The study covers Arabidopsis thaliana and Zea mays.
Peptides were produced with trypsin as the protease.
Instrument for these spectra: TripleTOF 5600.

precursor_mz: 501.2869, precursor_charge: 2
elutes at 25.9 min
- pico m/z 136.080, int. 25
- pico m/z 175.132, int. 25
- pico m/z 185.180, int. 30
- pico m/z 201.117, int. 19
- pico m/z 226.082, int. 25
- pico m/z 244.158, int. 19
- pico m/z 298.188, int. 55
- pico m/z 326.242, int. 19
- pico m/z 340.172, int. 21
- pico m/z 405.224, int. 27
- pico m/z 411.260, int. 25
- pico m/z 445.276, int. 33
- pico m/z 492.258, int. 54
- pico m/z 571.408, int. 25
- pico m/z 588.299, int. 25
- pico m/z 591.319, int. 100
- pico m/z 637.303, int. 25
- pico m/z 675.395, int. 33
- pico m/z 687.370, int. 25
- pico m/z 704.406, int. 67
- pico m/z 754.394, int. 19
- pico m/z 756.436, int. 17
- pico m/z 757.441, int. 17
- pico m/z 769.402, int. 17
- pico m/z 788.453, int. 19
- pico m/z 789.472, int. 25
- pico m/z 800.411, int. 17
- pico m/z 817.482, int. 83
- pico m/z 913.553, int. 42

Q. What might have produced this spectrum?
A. SPLLVSTER
P(correct): 0.99

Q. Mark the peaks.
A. {"b3": 298.188, "y3": 405.224, "b4": 411.260, "y4": 492.258, "y5": 591.319, "y6-NH3": 687.370, "y6": 704.406, "y7": 817.482}